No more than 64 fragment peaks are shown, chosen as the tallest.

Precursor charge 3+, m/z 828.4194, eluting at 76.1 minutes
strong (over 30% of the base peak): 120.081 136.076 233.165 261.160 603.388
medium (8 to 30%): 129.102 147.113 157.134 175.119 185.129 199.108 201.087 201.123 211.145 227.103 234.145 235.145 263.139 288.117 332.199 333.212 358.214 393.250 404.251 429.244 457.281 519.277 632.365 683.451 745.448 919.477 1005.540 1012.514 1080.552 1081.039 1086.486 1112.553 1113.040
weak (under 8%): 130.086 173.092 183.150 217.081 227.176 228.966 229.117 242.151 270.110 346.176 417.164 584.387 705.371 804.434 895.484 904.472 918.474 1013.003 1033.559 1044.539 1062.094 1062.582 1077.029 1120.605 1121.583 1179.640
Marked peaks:
imm F: 120.081
y1-H2O: 129.102
y1-NH3: 130.086
y1: 147.113
a2: 233.165
y2: 234.145
b2: 261.160
internal-AES-H2O: 270.110
internal-AES: 288.117
b3: 332.199
y3: 333.212
y4: 404.251
internal-AESE: 417.164
y5: 519.277
y6: 632.365
y7: 745.448
y10: 1120.605
Assignment: FIAESEAEMNKIM[+15.9949]DIIIDAVSK (very likely, 85%)
Modified residues: oxidation on M13 | Elemental formula: C108H179N25O37S2 | Theoretical neutral mass: 2482.2335 Da | Precursor mass error: +1.1 ppm | Intensity explained: 43% | Neutral mass: 2482.236 Da

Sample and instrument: The sample: organism: Metallosphaera javensis and Candidatus Micrarchaeota ARM-1; material: whole cells; treatment: co-culture with symbiont ARM-1. Peptides were generated by digestion with trypsin. The mass spectrometer used was Orbitrap Exploris 480, with HCD as the fragmentation method.